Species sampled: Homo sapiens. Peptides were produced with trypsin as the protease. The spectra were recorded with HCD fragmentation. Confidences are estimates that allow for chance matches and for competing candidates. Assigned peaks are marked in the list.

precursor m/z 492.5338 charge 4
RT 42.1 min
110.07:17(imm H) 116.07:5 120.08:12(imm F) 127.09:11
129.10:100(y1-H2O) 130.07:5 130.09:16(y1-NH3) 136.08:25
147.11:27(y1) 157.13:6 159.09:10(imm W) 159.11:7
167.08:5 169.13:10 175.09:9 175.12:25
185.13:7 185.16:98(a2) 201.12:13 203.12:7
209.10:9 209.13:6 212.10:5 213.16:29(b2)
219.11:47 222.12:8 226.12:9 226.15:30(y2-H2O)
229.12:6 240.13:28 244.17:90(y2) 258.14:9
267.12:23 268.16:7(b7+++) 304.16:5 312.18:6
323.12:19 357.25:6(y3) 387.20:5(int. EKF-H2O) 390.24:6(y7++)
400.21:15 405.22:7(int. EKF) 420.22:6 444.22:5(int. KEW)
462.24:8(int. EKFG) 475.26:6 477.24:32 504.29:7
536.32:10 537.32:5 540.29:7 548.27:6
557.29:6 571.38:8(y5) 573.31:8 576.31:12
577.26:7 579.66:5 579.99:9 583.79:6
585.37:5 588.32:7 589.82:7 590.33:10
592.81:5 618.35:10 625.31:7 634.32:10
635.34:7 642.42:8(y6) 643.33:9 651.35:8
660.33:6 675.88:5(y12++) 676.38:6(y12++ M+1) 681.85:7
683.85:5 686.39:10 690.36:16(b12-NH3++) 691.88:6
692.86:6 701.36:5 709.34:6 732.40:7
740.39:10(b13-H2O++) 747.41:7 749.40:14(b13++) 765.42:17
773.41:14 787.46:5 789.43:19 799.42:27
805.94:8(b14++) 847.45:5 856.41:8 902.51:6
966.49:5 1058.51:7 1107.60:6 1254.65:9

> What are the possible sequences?
LVEKFGKEWAHATIIPK
Match confidence: almost certain, 99%

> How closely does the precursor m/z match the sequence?
The error is +1.1 ppm relative to the theoretical m/z of 492.5333.

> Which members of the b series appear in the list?
b2, b7, b13 and b14.